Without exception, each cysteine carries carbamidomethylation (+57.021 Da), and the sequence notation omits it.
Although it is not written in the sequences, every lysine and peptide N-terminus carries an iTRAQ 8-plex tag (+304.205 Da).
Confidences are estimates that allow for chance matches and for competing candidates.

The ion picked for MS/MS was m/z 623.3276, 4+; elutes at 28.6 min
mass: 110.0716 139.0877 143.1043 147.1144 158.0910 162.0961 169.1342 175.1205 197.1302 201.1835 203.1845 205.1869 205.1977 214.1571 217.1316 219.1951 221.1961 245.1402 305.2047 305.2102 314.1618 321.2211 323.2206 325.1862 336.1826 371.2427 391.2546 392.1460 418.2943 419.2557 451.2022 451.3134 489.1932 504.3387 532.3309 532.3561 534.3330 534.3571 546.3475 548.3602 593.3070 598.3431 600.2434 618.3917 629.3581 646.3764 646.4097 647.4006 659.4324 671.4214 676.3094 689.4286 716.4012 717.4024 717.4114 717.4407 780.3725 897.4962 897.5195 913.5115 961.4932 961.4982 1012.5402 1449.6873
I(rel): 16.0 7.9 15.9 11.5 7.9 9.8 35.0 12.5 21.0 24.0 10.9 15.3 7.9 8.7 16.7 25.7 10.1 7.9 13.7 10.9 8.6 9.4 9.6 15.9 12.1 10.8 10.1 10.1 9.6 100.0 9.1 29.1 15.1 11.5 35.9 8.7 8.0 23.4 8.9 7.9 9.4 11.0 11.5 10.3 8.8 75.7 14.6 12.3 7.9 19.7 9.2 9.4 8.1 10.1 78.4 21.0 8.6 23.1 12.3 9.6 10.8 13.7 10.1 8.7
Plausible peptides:
1. NLNAPVQPFEDPEHM(+15.99)K (confidence 0.99)
Modified residues: oxidation on M15
Precursor mass error: -0.9 ppm
Matched intensity: 45%
Cleavages seen: 8 of 15
Protein: EGF-like domain-containing protein (LRP1, A0ABI7YCZ1)
Protein positions: 2219-2234
Order not fixed by the main ion series: P5-Q7, P8-D11, P12-H14
Peak assignments:
ion	m/z
immonium H	110.0716
cleaved tag	305.2102
int(PVQ)	325.1862
a1	391.2546
b1	419.2557
y1	451.3134
int(PFED)	489.1932
a2	504.3387
b2	532.3309
y2	598.3431
b3-NH3	629.3581
b3	646.3764
b4	717.4114
y10-H2O^2	780.3725
y5-CH4SO	897.4962
y5	961.4982
y9	1449.6873

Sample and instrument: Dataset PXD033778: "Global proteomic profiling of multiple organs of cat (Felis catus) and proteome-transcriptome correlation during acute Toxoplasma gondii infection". Species of origin: Felis catus. Cats were orally infected with Toxoplasma gondii PRU cysts or given PBS, and six organs were harvested on day 7 post-infection. iTRAQ 8-plex proteomics compared infected and control cats in each organ. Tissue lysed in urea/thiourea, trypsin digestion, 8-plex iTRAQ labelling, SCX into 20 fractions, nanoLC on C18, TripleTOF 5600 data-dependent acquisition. Digestion of the proteins employed trypsin. Acquired on TripleTOF 5600.